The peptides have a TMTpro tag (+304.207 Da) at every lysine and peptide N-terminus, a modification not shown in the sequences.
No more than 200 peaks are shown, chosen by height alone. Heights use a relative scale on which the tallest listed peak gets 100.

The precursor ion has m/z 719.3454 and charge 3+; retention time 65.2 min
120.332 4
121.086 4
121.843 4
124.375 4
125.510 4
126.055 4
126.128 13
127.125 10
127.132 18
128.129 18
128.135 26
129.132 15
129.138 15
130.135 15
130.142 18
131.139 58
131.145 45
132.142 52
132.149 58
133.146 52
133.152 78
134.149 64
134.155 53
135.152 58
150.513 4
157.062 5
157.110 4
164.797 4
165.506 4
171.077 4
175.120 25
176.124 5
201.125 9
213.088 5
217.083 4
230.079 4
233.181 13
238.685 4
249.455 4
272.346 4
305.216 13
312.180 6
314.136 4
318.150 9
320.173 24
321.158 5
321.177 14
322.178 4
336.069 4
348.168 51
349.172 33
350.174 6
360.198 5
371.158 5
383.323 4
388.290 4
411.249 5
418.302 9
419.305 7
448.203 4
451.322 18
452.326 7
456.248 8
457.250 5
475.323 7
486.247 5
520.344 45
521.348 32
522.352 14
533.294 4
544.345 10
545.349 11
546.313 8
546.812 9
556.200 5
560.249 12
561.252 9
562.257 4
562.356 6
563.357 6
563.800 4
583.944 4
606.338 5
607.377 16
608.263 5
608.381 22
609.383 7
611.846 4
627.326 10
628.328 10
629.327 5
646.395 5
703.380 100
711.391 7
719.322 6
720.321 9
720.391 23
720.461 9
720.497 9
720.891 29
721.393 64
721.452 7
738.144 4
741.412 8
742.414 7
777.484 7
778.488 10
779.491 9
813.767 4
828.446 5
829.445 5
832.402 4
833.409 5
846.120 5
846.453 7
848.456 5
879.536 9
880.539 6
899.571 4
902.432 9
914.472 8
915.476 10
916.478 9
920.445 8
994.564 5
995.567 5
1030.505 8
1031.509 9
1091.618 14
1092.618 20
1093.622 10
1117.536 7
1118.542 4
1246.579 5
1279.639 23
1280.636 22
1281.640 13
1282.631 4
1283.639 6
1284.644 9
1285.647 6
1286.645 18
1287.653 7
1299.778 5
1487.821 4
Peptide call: IGSM[Oxidation]SDESDSSLSEVHR
Confidence: 0.90
Alternative assignments: nothing close
Calculated mass: 2155.0024 Da | Intensity explained: 40% | Backbone bonds with an ion: 8 of 16 | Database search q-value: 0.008 | Taxon: Mus musculus | Observed mass: 2155.014 Da
Fragment ions: 126.128 = reporter ion, 127.125 = reporter ion, 127.132 = reporter ion, 128.129 = reporter ion, 128.135 = reporter ion, 129.132 = reporter ion, 129.138 = reporter ion, 130.135 = reporter ion, 130.142 = reporter ion, 131.139 = reporter ion, 131.145 = reporter ion, 132.142 = reporter ion, 132.149 = reporter ion, 133.146 = reporter ion, 133.152 = reporter ion, 134.149 = reporter ion, 134.155 = reporter ion, 135.152 = reporter ion, 157.110 = y1-H2O, 175.120 = y1, 176.124 = y1 isotope, 305.216 = whole tag, 312.180 = y2, 411.249 = y3, 418.302 = b1, 475.323 = b2, 544.345 = b3-H2O, 562.356 = b3, 627.326 = y5, 914.472 = y8

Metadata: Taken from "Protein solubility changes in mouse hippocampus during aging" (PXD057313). Sample species: Mus musculus. Sample details: run type: fraction series; material: hippocampus; fraction: 27. Proteins were cut into peptides with trypsin. Spectra were acquired by HCD fragmentation; the instrument was Orbitrap Exploris 480.